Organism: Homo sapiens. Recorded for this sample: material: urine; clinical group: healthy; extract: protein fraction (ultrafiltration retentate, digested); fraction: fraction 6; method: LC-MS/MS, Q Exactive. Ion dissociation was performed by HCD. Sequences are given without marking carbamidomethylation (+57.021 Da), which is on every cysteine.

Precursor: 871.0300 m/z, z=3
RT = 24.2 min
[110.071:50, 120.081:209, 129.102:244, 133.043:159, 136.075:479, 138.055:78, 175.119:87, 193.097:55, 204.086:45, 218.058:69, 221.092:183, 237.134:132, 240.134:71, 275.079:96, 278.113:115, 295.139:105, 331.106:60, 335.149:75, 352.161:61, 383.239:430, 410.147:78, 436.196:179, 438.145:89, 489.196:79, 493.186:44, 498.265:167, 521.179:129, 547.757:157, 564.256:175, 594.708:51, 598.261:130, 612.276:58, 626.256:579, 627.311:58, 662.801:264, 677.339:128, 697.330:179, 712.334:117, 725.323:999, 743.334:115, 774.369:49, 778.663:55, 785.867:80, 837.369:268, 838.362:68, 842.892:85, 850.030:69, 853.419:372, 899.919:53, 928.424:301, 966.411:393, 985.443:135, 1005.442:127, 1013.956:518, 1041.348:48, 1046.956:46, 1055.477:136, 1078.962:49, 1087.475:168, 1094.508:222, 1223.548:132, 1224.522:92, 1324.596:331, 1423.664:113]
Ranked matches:
1) YGGCM(ox)GNGNNFVTEKECLQTCR, firm, 99%
Monoisotopic mass: 2610.0720 Da
Mass error: -1.5 ppm
Bonds covered: 20 of 21
Organism: Homo sapiens
Order not shown by the fragments: Y1-G2
Fragment matches:
| m/z | ion |
|---|---|
| 120.081 | F immonium |
| 133.043 | C(cam) immonium |
| 136.075 | Y immonium |
| 175.119 | y1 |
| 193.097 | a2 |
| 218.058 | GC internal |
| 221.092 | b2 |
| 275.079 | GGC internal |
| 278.113 | b3 |
| 335.149 | y2 |
| 410.147 | a4 |
| 436.196 | y3 |
| 438.145 | b4 |
| 521.179 | b5-64 |
| 547.757 | y8(2+) |
| 564.256 | y4 |
| 612.276 | y9(2+) |
| 662.801 | y10(2+) |
| 677.339 | y5 |
| 712.334 | y11(2+) |
| 778.663 | y19(3+) |
| 785.867 | y12(2+) |
| 837.369 | y6 |
| 842.892 | y13(2+) |
| 899.919 | y14(2+) |
| 928.424 | y15(2+) |
| 966.411 | y7 |
| 985.443 | y16(2+) |
| 1005.442 | y17-17(2+) |
| 1013.956 | y17(2+) |
| 1041.348 | b10 |
| 1055.477 | y18-64(2+) |
| 1078.962 | y18-17(2+) |
| 1087.475 | y18(2+) |
| 1094.508 | y8 |
| 1223.548 | y9 |
| 1324.596 | y10 |
| 1423.664 | y11 |